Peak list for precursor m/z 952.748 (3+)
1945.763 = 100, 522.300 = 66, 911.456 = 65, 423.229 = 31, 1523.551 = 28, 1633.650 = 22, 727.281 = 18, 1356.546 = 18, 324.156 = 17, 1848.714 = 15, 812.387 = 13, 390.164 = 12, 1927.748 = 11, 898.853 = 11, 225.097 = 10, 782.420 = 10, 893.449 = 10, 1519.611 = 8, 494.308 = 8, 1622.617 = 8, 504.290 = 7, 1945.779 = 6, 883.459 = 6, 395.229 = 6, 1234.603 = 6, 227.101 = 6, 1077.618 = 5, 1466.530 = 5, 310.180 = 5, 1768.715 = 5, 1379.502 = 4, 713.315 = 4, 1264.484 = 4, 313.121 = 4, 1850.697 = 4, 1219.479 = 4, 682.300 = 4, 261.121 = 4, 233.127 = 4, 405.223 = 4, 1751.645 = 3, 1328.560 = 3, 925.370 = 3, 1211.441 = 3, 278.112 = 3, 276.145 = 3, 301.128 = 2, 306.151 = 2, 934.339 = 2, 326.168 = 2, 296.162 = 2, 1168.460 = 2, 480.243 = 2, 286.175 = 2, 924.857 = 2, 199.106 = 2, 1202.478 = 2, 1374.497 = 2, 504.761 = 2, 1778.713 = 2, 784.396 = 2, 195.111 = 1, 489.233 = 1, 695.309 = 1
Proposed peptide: HSVVVPYEPPEVGSDCTTIHYNYM(ox)C
Confidence in the match: very high, 98%
Alternative assignments: none in contention
Modifications: oxidation on M24; Bond coverage: 11 of 24; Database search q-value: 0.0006
Peak assignments: 522.300 b5 | 911.456 b8 | 423.229 b4 | 1523.551 y13 | 324.156 EPP internal | 1848.714 y16 | 390.164 PYE internal | 1927.748 y17-H2O | 225.097 b2 | 782.420 b7 | 893.449 b8-H2O | 494.308 a5 | 1622.617 y14 | 504.290 b5-H2O | 1945.779 y17 | 883.459 a8 | 1234.603 b11 | 227.101 EP internal | 1466.530 y12 | 310.180 b6(2+) | 1379.502 y11 | 713.315 PYEPPE internal | 261.121 PY internal | 233.127 PY-CO internal | 405.223 b4-H2O | 278.112 YN internal | 301.128 HY internal | 306.151 b3-H2O | 326.168 PEV internal | 480.243 PPEVG internal | 286.175 SVV internal | 924.857 y16(2+) | 199.106 EP-CO internal | 504.761 b9(2+) | 195.111 PP internal | 489.233 VPYE internal

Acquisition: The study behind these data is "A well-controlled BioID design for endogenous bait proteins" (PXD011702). Source species: Homo sapiens. Conditions of this sample: strain: HCT116; material: cells; treatment: doxorubicin and biotin; dose: doxorubicin 1 µM; biotin 50 µM; time: 24 h; medium: McCoy's 5A with dialyzed FBS; extract: streptavidin enrichment of biotinylated proteins. Protease: trypsin. The spectra were recorded on Q Exactive. Note that fragments of known charge are reported as if singly charged.